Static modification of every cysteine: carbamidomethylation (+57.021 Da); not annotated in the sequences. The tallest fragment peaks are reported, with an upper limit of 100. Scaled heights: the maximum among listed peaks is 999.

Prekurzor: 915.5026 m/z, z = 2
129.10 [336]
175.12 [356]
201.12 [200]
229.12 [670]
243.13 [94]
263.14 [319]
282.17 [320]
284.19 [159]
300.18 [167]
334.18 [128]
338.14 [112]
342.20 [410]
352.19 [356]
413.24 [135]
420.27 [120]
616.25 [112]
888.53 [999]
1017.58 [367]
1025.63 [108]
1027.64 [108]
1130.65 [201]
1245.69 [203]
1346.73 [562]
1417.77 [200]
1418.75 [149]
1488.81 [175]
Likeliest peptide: VELAATDLEPLSVGFLR
How sure: 99%
Molecular formula: C83H136N20O26 | Protein's organism: Myxococcus xanthus | Stretches of unproven order: V1-E2, P10-L16
Annotation: y8 888.53, b2 229.12, y12 1346.73, b3 342.20, y9 1017.58, y1 175.12, y11 1245.69, y10 1130.65, y13 1417.77, a2 201.12, y14 1488.81, b4 413.24, internal-EL 243.13

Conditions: Source species: Myxococcus xanthus DK 1622. Conditions of this sample: strain: DK1622 derivative. The proteins underwent trypsin digestion. Source instrument: Q Exactive.